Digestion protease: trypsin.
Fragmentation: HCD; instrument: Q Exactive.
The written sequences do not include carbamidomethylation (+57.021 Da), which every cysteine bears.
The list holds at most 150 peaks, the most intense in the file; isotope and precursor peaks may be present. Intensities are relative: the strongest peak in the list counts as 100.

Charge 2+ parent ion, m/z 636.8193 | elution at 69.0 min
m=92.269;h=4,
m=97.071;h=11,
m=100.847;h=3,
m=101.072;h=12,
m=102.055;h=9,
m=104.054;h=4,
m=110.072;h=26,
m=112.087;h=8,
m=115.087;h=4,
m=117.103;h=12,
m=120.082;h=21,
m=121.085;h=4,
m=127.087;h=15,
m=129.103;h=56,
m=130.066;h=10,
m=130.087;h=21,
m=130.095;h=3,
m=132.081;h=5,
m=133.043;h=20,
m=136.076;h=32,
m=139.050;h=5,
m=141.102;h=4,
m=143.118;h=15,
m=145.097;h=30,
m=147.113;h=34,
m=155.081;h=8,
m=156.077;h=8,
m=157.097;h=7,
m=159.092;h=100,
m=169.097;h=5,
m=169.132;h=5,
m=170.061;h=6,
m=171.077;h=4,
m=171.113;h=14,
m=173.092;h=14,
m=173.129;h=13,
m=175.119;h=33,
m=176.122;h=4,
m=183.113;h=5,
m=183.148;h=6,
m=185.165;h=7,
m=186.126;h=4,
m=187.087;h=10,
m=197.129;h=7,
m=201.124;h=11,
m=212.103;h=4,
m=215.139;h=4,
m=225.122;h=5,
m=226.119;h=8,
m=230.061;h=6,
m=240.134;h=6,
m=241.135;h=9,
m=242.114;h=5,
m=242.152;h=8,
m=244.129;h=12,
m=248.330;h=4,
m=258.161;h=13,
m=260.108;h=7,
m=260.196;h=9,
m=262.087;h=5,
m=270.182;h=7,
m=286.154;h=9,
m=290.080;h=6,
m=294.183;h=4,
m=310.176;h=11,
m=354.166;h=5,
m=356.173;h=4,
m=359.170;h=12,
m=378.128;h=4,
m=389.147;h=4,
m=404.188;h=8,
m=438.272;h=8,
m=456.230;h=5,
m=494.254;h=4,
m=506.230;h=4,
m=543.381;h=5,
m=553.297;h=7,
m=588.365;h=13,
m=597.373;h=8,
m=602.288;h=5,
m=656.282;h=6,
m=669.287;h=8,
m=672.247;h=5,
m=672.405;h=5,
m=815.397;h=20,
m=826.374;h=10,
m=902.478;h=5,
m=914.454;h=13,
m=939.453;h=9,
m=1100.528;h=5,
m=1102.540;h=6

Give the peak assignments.
147.113 -> y1 +K, 310.176 -> y2 +Y, 438.272 -> y3 +K, 553.297 -> y4 +D, 815.397 -> y6 +FD, 914.454 -> y7 +V, 173.092 -> b2 +TA, 359.170 -> b3 +W, 129.103 -> y1-H2O, 130.087 -> y1-NH3, 155.081 -> b2-H2O, 145.097 -> a2, 378.128 -> int(FDD), 120.082 -> immonium F, 136.076 -> immonium Y, 159.092 -> immonium W, 121.085 -> immonium F iso1

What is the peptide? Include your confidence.
TAWVFDDKYK
How sure: firm, 99%

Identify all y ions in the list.
y1, y2, y3, y4, y6 and y7.